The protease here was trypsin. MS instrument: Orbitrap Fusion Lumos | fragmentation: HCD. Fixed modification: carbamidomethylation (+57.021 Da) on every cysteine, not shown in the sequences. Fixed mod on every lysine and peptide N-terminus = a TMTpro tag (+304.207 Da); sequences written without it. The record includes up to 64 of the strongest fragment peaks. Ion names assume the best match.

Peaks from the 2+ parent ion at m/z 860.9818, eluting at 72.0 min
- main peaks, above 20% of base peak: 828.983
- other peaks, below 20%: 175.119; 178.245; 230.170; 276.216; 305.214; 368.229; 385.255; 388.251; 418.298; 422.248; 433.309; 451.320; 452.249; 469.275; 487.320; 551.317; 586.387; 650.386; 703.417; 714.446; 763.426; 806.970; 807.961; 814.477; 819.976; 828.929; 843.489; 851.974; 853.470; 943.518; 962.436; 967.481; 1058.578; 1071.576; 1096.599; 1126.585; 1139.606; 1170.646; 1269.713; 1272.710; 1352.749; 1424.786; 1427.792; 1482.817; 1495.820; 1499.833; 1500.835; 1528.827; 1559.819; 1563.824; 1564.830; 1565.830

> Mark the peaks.
828.98 -> parent-CH4SO++; 1269.71 -> y11+; 1170.65 -> y10+; 814.48 -> y7+; 1071.58 -> y9+; 368.23 -> y3-NH3+; 305.21 -> whole tag; 385.26 -> y3+; 175.12 -> y1+; 1272.71 -> b9-CH4SO+; 843.49 -> b5-CH4SO+; 452.25 -> b1+; 487.32 -> b2-CH4SO+; 943.52 -> y8+; 586.39 -> b3-CH4SO+; 650.39 -> b3+; 851.97 -> parent-H2O++; 1528.83 -> b11-H2O+; 551.32 -> b2+; 714.45 -> b4-CH4SO+; 469.28 -> y4-NH3+; 1058.58 -> b7-CH4SO+

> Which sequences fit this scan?
M(+15.99)VVQESQLTPLR [firm]

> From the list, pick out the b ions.
b1, b2 and b3.

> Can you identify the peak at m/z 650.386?
Ion: b3+. m/z: 650.386. Corresponds to the first 3 residues (MVV), charge 1+.

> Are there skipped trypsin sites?
None present.

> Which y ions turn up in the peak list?
y1, y3, y7, y8, y9, y10 and y11.